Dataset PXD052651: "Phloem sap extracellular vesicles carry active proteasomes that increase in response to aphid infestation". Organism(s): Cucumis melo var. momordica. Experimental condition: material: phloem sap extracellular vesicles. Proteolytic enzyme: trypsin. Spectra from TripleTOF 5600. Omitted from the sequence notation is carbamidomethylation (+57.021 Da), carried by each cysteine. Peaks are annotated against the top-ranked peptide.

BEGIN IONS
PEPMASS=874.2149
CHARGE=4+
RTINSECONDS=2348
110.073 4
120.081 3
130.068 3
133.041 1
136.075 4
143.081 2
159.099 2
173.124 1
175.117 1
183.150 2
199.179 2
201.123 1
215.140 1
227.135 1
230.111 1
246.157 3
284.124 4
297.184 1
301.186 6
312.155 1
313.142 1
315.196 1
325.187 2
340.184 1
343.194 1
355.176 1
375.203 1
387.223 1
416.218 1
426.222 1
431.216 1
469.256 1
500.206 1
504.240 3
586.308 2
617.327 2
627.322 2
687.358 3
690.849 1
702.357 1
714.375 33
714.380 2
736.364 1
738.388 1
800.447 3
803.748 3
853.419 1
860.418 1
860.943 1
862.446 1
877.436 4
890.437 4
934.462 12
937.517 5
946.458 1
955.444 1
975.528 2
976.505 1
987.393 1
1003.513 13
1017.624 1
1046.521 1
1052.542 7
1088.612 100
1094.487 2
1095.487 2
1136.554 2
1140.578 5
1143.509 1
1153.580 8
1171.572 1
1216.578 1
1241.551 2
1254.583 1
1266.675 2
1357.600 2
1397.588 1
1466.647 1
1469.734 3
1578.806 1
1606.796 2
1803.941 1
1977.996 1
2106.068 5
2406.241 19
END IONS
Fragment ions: y3 = 301.186, y4 = 416.218, y6 = 586.308, y7 = 687.358, y8 = 800.447, y9 = 937.517, y9++ = 469.256, y10 = 1052.542, y11 = 1153.580, y12 = 1266.675, y13++ = 702.357, y16 = 1803.941, y20 = 2406.241, b9 = 1088.612, b15 = 1977.996, y2-NH3 = 227.135, y11-NH3 = 1136.554, a2 = 199.179, int LT = 215.140, immonium H = 110.073, immonium Y = 136.075
Call: ILTIYRVNDPRYWTWIHITDHITAVDGPK
Reliability: 0.90
Chemical formula: C163H245N43O43 | Explained intensity: 51% | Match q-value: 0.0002